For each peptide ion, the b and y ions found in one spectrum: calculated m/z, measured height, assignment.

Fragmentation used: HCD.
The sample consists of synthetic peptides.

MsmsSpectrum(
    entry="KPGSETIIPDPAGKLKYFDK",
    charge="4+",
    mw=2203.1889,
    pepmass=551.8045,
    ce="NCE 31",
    mzs=[147.113,226.155,262.140,283.176,300.653,350.687,357.195,370.208,389.557,407.229,409.208,413.737,460.250,462.263,471.276,497.945,499.251,499.787,519.777,535.306,572.271,583.832,600.299,612.336,632.333,641.346,641.347,648.359,660.354,689.872,696.380,700.366,713.383,746.414,813.451,826.467,853.480,923.520,941.545,998.567,1038.547,1038.554,1069.604,1135.599,1166.657,1281.684],
    intensities=[6,1,4,1,1,1,1,1,4,1,3,1,24,1,1,1,2,2,2,3,4,100,22,1,2,12,12,1,1,76,3,3,69,6,3,11,1,1,1,3,1,1,1,1,5,1],
    ann=["y1+","b2+","y2+","b3+","b6++","y5++","b7++","b4+","y10+++","y6++","y3+","b8++","y12+++","b9++","y7++","y13+++","b5+","y8++","b10++","y9++","y4+","y10++","b6+","y16+++","b13++","y11++","y17+++","b18+++","y18+++","y12++","b14++","y5+","b7+","y13++","y6+","b8+","y15++","b9+","y7+","y8+","b10+","y19++","y9+","b11+","y10+","y11+"]
)

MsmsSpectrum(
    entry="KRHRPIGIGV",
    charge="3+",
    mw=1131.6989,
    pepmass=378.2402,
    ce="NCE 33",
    mzs=[118.086,175.108,285.203,289.685,394.754,423.264,479.806,508.317,578.363,845.522],
    intensities=[48,32,8,4,6,100,12,54,5,5],
    ann=["y1+","y2+","b2+","b4++","b6++","b7++","b8++","b9++","b4+","b7+"]
)

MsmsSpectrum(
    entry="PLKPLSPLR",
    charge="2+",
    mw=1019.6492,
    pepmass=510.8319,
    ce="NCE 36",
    mzs=[175.119,211.144,339.239,341.716,367.234,385.256,405.763,472.288,585.372,682.425,810.520,923.604],
    intensities=[7,10,2,5,1,3,5,5,5,100,14,5],
    ann=["y1+","b2+","b3+","y6++","b7++","y3+","y7++","y4+","y5+","y6+","y7+","y8+"]
)

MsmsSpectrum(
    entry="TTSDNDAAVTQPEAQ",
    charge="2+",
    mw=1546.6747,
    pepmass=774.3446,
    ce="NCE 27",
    mzs=[147.076,203.103,218.114,347.156,405.162,444.209,519.205,572.267,634.231,673.315,705.269,772.384,776.306,843.421,875.374,914.458,976.422,1104.480,1330.576,1401.613],
    intensities=[15,1,19,1,1,100,1,6,3,9,3,5,6,2,8,1,3,6,1,1],
    ann=["y1+","b2+","y2+","y3+","b4+","y4+","b5+","y5+","b6+","y6+","b7+","y7+","b8+","y8+","b9+","y9+","b10+","b11+","b13+","b14+"]
)

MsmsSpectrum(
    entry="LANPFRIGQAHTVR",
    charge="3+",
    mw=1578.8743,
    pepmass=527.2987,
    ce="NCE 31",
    mzs=[175.119,185.128,256.651,292.169,299.171,375.235,441.251,512.294,519.302,583.331,592.836,641.362,698.384,699.394,733.902,768.411],
    intensities=[7,18,1,1,5,4,1,4,3,3,6,100,80,13,60,1],
    ann=["y1+","b2+","y4++","y5++","b3+","y3+","y8++","y4+","y9++","y5+","y10++","y11++","y12++","b6+","y13++","y7+"]
)

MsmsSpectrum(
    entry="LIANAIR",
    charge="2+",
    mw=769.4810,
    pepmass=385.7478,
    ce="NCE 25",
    mzs=[175.119,227.175,237.145,272.664,288.203,298.213,329.206,359.240,412.255,473.283,483.293,544.320,657.404],
    intensities=[3,12,1,1,1,1,1,2,1,9,1,100,12],
    ann=["y1+","b2+","y4++","y5++","y2+","b3+","y6++","y3+","b4+","y4+","b5+","y5+","y6+"]
)

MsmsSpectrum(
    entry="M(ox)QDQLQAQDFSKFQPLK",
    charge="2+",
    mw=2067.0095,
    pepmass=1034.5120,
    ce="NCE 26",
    mzs=[276.101,357.250,391.128,519.187,632.271,632.377,831.367,839.452,856.391,896.965,961.459,994.572,1074.452,1109.599,1237.658,1308.695,1436.753],
    intensities=[13,100,13,15,34,14,12,35,10,14,16,33,14,27,10,41,11],
    ann=["b2+","y3+","b3+","b4+","b5+","y5+","b7+","y14++","b14++","y15++","b16++","y8+","b9+","y9+","y10+","y11+","y12+"]
)

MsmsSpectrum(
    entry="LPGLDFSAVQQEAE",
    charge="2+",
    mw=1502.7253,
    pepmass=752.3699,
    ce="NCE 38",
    mzs=[148.060,211.144,219.098,268.166,381.250,476.199,496.277,643.345,730.377,801.414,900.483,1028.541,1156.600],
    intensities=[100,7,69,28,6,3,22,13,14,83,44,17,3],
    ann=["y1+","b2+","y2+","b3+","b4+","y4+","b5+","b6+","b7+","b8+","b9+","b10+","b11+"]
)

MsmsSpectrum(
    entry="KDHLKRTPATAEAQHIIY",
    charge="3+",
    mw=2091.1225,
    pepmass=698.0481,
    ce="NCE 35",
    mzs=[182.081,244.129,295.165,381.188,389.738,488.788,494.272,524.307,545.308,574.830,607.314,610.349,674.870,710.389,744.404,774.418,842.948,856.478,899.490,1419.770],
    intensities=[9,6,10,4,1,1,5,2,2,4,1,6,20,43,1,100,17,1,2,2],
    ann=["y1+","b2+","y2+","b3+","b6++","b8++","b4+","b9++","y4+","b10++","y11++","b11++","b12++","b13++","y6+","b14++","b15++","y15++","b16++","b13+"]
)

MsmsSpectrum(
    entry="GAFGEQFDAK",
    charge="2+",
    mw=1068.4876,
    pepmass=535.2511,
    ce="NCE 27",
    mzs=[129.066,147.113,218.150,276.134,333.177,369.177,397.688,462.198,471.222,480.245,506.740,608.304,737.346,794.368,852.352,941.436],
    intensities=[7,5,16,7,5,1,1,8,67,12,2,16,21,100,1,28],
    ann=["b2+","y1+","y2+","b3+","y3+","y6++","y7++","b5+","y8++","y4+","y9++","y5+","y6+","y7+","b8+","y8+"]
)

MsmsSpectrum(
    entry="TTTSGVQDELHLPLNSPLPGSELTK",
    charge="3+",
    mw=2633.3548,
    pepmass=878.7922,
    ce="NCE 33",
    mzs=[147.113,203.103,248.160,304.150,361.245,366.200,391.182,422.742,448.204,471.269,490.287,514.785,547.272,577.319,585.275,634.341,675.331,676.875,731.393,733.417,746.886,801.946,844.477,847.423,858.488,923.009,941.530,1028.562,1032.484,1044.552,1094.086,1122.597,1142.605,1166.113,1169.543,1216.637,1255.689,1282.627,1352.742,1465.826,1492.764,1602.885,1715.969],
    intensities=[5,30,10,1,8,7,1,1,3,3,3,1,3,4,7,5,1,6,100,7,1,3,6,2,2,1,32,15,2,5,3,6,12,9,4,10,3,5,49,7,1,4,1],
    ann=["y1+","b2+","y2+","b3+","y3+","y7++","b4+","y8++","b5+","y9++","y4+","y10++","b6+","y5+","b11++","y6+","b7+","y13++","y7+","y14++","b14++","y15++","y8+","b16++","y16++","y17++","y9+","y10+","b10+","y19++","y20++","y21++","y11+","y22++","b11+","y23++","y12+","b12+","y13+","y14+","b14+","y15+","y16+"]
)

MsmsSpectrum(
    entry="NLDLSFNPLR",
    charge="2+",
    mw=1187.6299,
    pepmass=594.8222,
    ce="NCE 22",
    mzs=[175.119,228.134,288.203,323.687,343.161,367.203,385.256,423.745,456.245,481.259,499.299,537.801,543.277,646.367,690.346,733.399,804.389,846.483,901.441,961.510,1014.525,1074.594],
    intensities=[5,100,1,1,51,1,23,2,22,2,19,7,13,32,2,65,3,32,1,84,1,1],
    ann=["y1+","b2+","y2+","y5++","b3+","y6++","y3+","y7++","b4+","y8++","y4+","y9++","b5+","y5+","b6+","y6+","b7+","y7+","b8+","y8+","b9+","y9+"]
)

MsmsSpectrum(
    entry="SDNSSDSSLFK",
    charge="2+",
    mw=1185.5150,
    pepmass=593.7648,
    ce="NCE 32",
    mzs=[147.113,203.066,294.181,317.109,392.198,404.141,407.265,435.714,491.173,492.735,494.297,550.249,581.329,606.200,693.232,696.356,783.388,870.420,893.348,984.463,1099.490],
    intensities=[41,97,83,23,1,17,22,3,2,2,26,3,60,1,1,68,100,79,1,51,4],
    ann=["y1+","b2+","y2+","b3+","y7++","b4+","y3+","y8++","b5+","y9++","y4+","y10++","y5+","b6+","b7+","y6+","y7+","y8+","b9+","y9+","y10+"]
)